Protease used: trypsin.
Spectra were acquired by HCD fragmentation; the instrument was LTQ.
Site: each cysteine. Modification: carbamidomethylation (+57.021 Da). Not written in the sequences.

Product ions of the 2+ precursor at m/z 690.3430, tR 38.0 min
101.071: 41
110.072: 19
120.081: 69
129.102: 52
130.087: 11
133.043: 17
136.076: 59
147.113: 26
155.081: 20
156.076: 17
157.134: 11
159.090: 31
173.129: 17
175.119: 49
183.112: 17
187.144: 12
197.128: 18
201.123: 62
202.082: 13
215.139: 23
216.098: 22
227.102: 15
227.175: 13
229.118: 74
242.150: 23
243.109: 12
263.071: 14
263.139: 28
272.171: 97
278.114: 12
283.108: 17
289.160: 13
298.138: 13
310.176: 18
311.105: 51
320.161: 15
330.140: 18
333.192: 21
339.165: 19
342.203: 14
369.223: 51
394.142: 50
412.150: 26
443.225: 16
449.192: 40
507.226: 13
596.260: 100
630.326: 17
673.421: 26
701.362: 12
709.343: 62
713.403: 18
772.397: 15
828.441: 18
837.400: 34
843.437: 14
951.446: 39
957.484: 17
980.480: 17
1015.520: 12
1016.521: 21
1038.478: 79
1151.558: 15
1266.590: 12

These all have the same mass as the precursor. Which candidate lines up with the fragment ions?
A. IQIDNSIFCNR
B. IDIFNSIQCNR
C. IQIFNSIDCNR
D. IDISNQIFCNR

Best fit: D
The counts of b and y ions that match are 7 for A, 8 for B, 5 for C and 12 for D.

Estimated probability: 99%
Matched peaks:
- 101.071: imm. Q
- 120.081: imm. F
- 133.043: imm. C(cam)
- 175.119: y1
- 201.123: a2
- 229.118: b2
- 289.160: y2
- 330.140: internal-SNQ
- 342.203: b3
- 443.225: internal-ISNQ
- 449.192: y3
- 596.260: y4
- 709.343: y5
- 837.400: y6
- 951.446: y7
- 1038.478: y8
- 1151.558: y9
- 1266.590: y10